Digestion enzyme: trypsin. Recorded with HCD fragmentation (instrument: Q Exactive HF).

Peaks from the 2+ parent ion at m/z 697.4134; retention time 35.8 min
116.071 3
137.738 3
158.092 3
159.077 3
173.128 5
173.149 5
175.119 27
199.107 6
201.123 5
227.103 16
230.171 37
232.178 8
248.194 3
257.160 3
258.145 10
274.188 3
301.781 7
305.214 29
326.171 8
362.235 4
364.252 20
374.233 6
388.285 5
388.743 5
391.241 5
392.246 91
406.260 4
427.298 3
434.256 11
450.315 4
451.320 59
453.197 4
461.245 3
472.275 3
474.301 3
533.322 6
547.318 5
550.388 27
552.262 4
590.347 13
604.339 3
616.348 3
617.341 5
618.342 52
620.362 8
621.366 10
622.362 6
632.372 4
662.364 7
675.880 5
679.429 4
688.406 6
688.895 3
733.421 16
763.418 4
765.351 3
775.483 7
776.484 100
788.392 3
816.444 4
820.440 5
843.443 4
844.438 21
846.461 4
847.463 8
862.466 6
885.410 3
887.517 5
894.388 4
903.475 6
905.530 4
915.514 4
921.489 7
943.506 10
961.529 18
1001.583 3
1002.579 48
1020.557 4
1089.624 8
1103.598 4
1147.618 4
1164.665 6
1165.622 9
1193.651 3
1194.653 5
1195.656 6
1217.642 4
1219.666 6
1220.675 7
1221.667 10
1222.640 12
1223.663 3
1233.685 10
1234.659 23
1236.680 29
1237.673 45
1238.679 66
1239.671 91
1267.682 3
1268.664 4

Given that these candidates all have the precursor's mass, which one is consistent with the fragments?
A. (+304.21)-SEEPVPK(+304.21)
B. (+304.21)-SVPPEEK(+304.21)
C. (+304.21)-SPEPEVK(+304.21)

Answer: C
b and y ions with a match: 5 for A, 4 for B and 11 for C.

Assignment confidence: 0.98
Explained peaks: 776.484 -> y4+, 392.246 -> b1+, 451.320 -> y1+, 618.342 -> b3+, 1002.579 -> y6+, 305.214 -> tag ion, 550.388 -> y2+, 844.438 -> b5+, 364.252 -> a1+, 590.347 -> a3+, 943.506 -> b6+, 326.171 -> internal PEV, 688.406 -> p-H2O++, 887.517 -> y5-H2O+, 388.743 -> y4++, 453.197 -> internal PEPE, 552.262 -> internal PEPEV, 679.429 -> y3+, 816.444 -> a5+, 905.530 -> y5+, 915.514 -> a6+, 688.895 -> p-NH3++